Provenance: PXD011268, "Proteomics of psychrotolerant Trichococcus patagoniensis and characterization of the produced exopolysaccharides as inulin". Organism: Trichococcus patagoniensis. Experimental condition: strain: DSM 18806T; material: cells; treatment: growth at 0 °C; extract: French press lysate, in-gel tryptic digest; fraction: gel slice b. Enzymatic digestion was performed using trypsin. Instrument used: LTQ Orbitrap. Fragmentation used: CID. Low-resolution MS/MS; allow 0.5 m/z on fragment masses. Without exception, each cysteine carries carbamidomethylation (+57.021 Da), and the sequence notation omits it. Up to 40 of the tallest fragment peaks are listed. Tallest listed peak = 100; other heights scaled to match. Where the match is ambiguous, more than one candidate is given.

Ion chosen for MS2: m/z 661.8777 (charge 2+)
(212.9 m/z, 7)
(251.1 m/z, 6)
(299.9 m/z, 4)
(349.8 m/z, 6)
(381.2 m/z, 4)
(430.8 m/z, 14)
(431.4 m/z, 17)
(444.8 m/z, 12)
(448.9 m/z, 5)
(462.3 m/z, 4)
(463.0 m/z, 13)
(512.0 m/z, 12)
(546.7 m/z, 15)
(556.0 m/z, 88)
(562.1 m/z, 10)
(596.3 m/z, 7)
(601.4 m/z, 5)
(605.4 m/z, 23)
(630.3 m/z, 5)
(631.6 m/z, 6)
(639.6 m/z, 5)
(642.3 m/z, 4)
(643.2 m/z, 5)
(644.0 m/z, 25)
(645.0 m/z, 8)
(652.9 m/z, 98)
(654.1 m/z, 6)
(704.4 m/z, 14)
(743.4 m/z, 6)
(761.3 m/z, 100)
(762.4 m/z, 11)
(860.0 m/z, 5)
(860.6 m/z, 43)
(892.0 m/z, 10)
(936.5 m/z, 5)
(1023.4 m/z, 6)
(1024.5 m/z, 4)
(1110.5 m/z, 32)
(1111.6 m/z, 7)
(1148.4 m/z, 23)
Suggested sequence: IVSYVGGTDKKR
Confidence: 0.99
Mods: none
Chemical formula: C58H99N17O18
Precursor error: +4.1 ppm
Share of listed intensity explained: 84%
Bond coverage: 8 of 11
Protein: DEAD-box ATP-dependent RNA helicase CshB (cshB, A0A2T5ILC8)
Position in protein: 102-113
Taxon: Trichococcus patagoniensis
Precursor neutral mass: 1321.741 Da
Residues whose order the peaks leave open: G7-D9
Peak identities:
b2: 212.9
b3: 299.9
y7^2: 381.2
y8^2: 430.8
y3: 431.4
b4: 463.0
y9^2: 512.0
y10-H2O^2: 546.7
y10^2: 556.0
b5: 562.1
y11-H2O^2: 596.3
y11^2: 605.4
y5-NH3: 630.3
precursor-H2O^2: 652.9
y6: 704.4
y7-H2O: 743.4
y7: 761.3
y7 M+1: 762.4
y8: 860.6
b9: 892.0
y9: 1023.4
y9 M+1: 1024.5
y10: 1110.5
y10 M+1: 1111.6
b11: 1148.4